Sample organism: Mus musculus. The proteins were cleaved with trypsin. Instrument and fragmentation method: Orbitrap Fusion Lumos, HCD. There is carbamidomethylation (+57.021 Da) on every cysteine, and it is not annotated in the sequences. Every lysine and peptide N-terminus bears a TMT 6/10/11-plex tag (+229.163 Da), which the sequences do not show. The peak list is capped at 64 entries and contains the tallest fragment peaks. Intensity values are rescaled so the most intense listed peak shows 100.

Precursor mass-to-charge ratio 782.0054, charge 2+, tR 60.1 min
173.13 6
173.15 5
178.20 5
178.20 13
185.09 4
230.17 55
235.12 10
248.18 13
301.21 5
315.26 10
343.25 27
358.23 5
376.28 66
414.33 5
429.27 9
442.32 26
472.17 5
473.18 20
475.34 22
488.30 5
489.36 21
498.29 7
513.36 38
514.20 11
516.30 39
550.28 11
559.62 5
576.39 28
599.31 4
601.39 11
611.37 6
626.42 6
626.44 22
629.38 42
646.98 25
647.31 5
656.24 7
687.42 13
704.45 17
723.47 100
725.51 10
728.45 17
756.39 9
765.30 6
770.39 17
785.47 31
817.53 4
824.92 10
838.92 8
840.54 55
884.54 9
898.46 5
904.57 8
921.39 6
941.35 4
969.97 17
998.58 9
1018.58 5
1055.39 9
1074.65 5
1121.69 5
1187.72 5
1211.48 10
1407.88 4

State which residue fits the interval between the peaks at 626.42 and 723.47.
The gap comes to 97.05. The residue that fits is proline (P), residue mass 97.05.

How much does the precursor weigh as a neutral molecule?
It is 1561.996 Da, since (m/z − 1.00728) × 2 gives that value.

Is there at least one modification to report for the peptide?
No reportable modification.

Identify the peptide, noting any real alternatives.
LVAIVDPHIK (confident)

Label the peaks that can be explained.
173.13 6 unknown
173.15 5 unknown
178.20 5 unknown
178.20 13 unknown
185.09 4 unknown
230.17 55 cleaved tag
235.12 10 unknown
248.18 13 unknown
301.21 5 unknown
315.26 10 a1
343.25 27 b1
358.23 5 unknown
376.28 66 y1
414.33 5 a2
429.27 9 unknown
442.32 26 b2
472.17 5 unknown
473.18 20 unknown
475.34 22 unknown
488.30 5 unknown
489.36 21 y2
498.29 7 unknown
513.36 38 b3
514.20 11 unknown
516.30 39 unknown
550.28 11 unknown
559.62 5 unknown
576.39 28 unknown
599.31 4 unknown
601.39 11 unknown
611.37 6 unknown
626.42 6 y3
626.44 22 b4
629.38 42 unknown
646.98 25 unknown
647.31 5 unknown
656.24 7 unknown
687.42 13 unknown
704.45 17 unknown
723.47 100 y4
725.51 10 b5
728.45 17 unknown
756.39 9 unknown
765.30 6 unknown
770.39 17 unknown
785.47 31 unknown
817.53 4 unknown
824.92 10 unknown
838.92 8 unknown
840.54 55 b6
884.54 9 unknown
898.46 5 unknown
904.57 8 unknown
921.39 6 unknown
941.35 4 unknown
969.97 17 unknown
998.58 9 unknown
1018.58 5 unknown
1055.39 9 unknown
1074.65 5 b8
1121.69 5 y8
1187.72 5 unknown
1211.48 10 unknown
1407.88 4 unknown